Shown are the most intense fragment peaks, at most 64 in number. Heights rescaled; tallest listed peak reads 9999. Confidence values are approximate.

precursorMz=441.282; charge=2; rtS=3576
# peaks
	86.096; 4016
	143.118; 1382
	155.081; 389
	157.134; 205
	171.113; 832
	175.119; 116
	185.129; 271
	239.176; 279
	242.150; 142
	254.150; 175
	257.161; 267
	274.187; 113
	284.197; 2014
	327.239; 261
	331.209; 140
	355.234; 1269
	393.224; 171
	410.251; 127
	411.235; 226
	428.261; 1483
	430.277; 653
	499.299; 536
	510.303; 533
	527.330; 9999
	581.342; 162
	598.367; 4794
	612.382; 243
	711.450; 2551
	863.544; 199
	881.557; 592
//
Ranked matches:
  GLIAPGVRV (prob. 75%)
  LGLAVPRGV (prob. 20%)
Different peptides fit this precursor.
Neutral mass: 880.549 Da
Assigned peaks (first sequence): {"imm. L/I": 86.096, "a2": 143.118, "internal-PG": 155.081, "internal-IA-CO": 157.134, "b2": 171.113, "internal-IA": 185.129, "internal-PGV": 254.150, "y2-NH3": 257.161, "y2": 274.187, "b3": 284.197, "a4": 327.239, "b4": 355.234, "internal-PGVR": 410.251, "y4": 430.277, "y5-NH3": 510.303, "y5": 527.330, "y6-NH3": 581.342, "y6": 598.367, "y7": 711.450, "precursor": 881.557}

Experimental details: The sample derives from Homo sapiens. Sample details: run type: fraction series; strain: SK-N-MC expressing HLA-A*02:01; material: cells; health: Ewing sarcoma; treatment: untreated; extract: HLA class I peptides (bb7.2 immunoprecipitation); fraction: 1. No protease was used to prepare these peptides. MS used: Orbitrap Fusion.